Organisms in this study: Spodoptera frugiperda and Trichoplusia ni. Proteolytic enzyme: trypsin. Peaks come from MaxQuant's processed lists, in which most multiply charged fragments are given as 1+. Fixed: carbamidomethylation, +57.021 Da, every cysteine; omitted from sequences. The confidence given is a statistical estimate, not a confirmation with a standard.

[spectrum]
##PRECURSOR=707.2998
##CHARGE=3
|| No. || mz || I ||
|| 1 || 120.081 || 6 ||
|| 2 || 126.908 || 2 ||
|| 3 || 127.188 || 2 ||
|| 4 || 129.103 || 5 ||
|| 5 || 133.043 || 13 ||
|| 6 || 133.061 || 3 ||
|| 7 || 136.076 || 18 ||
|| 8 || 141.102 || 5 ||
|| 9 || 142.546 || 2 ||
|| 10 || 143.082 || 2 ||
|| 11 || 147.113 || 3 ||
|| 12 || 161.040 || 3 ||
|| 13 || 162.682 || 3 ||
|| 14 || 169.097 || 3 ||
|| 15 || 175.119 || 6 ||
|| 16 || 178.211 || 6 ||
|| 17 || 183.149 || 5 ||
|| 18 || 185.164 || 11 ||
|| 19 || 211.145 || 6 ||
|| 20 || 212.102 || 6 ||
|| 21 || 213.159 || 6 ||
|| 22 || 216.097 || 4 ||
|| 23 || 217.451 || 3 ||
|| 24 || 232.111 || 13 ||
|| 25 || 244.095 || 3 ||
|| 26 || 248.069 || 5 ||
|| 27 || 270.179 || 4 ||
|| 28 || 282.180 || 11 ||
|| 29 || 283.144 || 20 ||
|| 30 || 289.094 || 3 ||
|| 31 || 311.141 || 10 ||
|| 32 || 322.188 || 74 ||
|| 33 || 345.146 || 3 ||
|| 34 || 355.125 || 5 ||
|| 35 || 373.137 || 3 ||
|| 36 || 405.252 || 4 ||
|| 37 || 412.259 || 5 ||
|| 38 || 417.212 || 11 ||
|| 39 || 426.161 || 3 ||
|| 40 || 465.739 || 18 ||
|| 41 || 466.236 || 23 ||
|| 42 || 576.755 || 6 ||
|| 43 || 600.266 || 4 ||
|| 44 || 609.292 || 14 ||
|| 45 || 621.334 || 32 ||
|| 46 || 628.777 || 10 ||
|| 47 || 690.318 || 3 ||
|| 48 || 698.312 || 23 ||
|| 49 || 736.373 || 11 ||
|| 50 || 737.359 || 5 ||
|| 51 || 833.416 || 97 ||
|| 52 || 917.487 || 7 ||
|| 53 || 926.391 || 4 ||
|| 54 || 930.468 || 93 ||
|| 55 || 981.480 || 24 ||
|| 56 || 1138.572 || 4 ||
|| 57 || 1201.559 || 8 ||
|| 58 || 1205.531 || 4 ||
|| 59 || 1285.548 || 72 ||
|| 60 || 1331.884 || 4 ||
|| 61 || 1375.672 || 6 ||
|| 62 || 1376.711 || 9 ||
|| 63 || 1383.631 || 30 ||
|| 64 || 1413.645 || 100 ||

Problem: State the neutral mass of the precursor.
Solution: Multiplying (m/z − 1.00728) by 3 gives a neutral mass of 2118.878 Da.

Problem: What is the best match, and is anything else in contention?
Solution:
#1 YFSCQTQDCPPDAIDFR | 99%

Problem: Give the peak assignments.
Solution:
- 175.119: y1
- 322.188: y2
- 621.334: y5
- 833.416: y7
- 417.212: y7^2
- 930.468: y8
- 465.739: y8^2
- 1205.531: y10
- 311.141: b2
- 283.144: a2
- 216.097: int. QD-CO
- 244.095: int. QD
- 248.069: int. SC
- 609.292: int. PPDAID
- 120.081: Imm-F
- 133.043: Imm-C(cam)
- 136.076: Imm-Y

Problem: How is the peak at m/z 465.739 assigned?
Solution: What appears at m/z 465.739 is y8^2, namely the last 8 residues (PPDAIDFR), charge 2+.

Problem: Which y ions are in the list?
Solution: y1, y2, y5, y7, y8 and y10.